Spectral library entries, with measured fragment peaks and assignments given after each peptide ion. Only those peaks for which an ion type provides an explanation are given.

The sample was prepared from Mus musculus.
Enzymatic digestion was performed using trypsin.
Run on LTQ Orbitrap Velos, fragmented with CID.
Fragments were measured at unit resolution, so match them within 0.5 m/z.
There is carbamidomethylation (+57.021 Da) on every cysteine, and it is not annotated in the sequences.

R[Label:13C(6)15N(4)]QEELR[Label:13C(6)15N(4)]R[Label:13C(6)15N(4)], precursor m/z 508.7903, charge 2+
ion 425.89: 100.00 y6++
ion 832.63: 66.75 b6
ion 185.11: 47.43 y1
ion 553.30: 37.37 b4
ion 416.75: 29.24 b6++ or y6-H2O++
ion 424.31: 22.15 b3
ion 833.61: 21.90 b6 iso1
ion 814.58: 20.71 b6-H2O
ion 464.39: 18.37 y3
ion 666.48: 15.08 b5
ion 554.29: 12.06 b4 iso1
ion 446.35: 10.19 y3-H2O
ion 593.51: 9.56 y4
ion 465.48: 7.41 y3 iso1
ion 667.54: 6.59 b5 iso1
ion 815.61: 6.42 b6-H2O iso1
ID confidence: confident

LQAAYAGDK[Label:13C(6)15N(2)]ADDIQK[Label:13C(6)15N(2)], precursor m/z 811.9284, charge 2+
ion 1005.61: 100.00 y9
ion 1076.77: 89.11 y10
ion 691.57: 73.10 y13++
ion 1227.64: 61.72 b12
ion 833.55: 56.64 y7
ion 1381.67: 54.35 y13
ion 1006.68: 48.27 y9 iso1
ion 1239.64: 48.07 y11
ion 1112.66: 38.45 b11
ion 697.49: 36.82 y6
ion 1077.69: 31.96 y10 iso1
ion 1382.85: 29.96 y13 iso1
ion 396.35: 28.39 y3
ion 1240.71: 26.98 y11 iso1
ion 1228.64: 25.20 b12 iso1
ion 1310.70: 23.39 y12
ion 655.89: 23.24 y12++
ion 511.47: 21.03 y4
ion 313.34: 20.65 b3
ion 242.17: 18.04 b2
ion 1340.71: 17.21 b13
ion 834.61: 17.20 y7 iso1
ion 1468.68: 15.91 b14
ion 948.60: 15.17 y8
ion 755.52: 12.87 y14++
ion 1341.65: 11.45 b13 iso1
ion 296.25: 10.93 b3-NH3
ion 266.31: 10.36 y2-NH3
ion 547.31: 10.00 b5
ID confidence: confident